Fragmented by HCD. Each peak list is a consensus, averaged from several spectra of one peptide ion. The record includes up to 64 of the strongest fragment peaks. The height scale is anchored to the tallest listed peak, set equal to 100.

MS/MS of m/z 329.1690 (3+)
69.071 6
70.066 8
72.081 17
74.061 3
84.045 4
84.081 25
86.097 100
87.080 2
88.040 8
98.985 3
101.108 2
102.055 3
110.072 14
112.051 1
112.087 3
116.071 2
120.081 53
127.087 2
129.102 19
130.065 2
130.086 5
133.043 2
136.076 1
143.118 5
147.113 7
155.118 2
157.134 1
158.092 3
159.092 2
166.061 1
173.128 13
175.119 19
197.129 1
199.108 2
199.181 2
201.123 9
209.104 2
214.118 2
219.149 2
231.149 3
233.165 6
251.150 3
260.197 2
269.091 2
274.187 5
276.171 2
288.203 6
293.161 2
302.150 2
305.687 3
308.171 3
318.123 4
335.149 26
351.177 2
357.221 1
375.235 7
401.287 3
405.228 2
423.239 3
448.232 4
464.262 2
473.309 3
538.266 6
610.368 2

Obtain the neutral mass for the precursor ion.
984.485 Da, calculated as (m/z − 1.00728) × 3.

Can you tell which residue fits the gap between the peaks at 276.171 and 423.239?
The match is phenylalanine (F): gap 147.068, residue mass 147.068.

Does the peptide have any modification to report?
Yes. Modification list: carbamidomethylation on C6.

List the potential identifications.
KFFDIC(cam)R (0.99)

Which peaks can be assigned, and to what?
y1 = 175.119, y2 = 335.149, y3 = 448.232, b2 = 276.171, b3 = 423.239, b4 = 538.266, y1-NH3 = 158.092, y2-NH3 = 318.123, b3-H2O = 405.228, a1 = 101.108, imm. K-NH3 = 84.081, imm. L/I = 86.097, imm. D = 88.040, imm. R-NH3 = 112.087, imm. F = 120.081, imm. C(cam) = 133.043

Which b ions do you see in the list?
b2, b3 and b4.

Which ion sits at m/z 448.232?
Identity of m/z 448.232: y3 - the last 3 residues (ICR), charge 1+.

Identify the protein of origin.
Beta sliding clamp (dnaN, P0A988), residues 74 to 80.

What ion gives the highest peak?
m/z 86.097 = imm. L/I; the immonium ion of leucine or isoleucine.